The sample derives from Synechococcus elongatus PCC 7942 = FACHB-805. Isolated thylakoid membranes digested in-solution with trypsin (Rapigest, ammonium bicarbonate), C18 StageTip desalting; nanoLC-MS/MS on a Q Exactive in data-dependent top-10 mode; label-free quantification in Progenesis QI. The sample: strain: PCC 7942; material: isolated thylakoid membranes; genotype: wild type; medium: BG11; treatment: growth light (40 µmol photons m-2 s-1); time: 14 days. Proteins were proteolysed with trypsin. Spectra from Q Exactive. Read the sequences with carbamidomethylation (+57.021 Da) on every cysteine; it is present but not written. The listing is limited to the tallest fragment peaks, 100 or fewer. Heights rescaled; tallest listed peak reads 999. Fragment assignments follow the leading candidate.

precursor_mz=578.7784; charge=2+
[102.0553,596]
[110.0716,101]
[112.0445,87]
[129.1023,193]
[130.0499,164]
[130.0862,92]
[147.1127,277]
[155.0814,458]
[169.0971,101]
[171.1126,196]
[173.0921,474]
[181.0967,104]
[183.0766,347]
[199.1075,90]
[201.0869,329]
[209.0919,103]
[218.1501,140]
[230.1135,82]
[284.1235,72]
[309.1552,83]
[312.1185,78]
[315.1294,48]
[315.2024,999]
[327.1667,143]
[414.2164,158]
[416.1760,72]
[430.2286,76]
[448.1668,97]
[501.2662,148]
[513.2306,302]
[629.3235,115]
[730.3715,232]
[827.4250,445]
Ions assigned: y1 +K at 147.1127, y2 +A at 218.1501, y3 +P at 315.2024, y4 +D at 430.2286, y5 +A at 501.2662, y6 +Q at 629.3235, y7 +T at 730.3715, y8 +P at 827.4250, y8++ at 414.2164, b2 +EA at 201.0869, y1-H2O at 129.1023, y1-NH3 at 130.0862, b2-H2O at 183.0766, b3-H2O at 312.1185, a1 at 102.0553, a2 at 173.0921, PA internal at 169.0971, PT-CO internal at 171.1126, PT-H2O internal at 181.0967, PT internal at 199.1075, TQ internal at 230.1135, ADP internal at 284.1235, PTQ-H2O internal at 309.1552, QAD internal at 315.1294, PTQ internal at 327.1667, TQAD internal at 416.1760, PTQAD internal at 513.2306
Best match: EAEPTQADPAK (confidence 0.99)
Precursor error: +1.3 ppm
Cleavages seen: 9 of 10
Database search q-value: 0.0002
Neutral mass: 1155.542 Da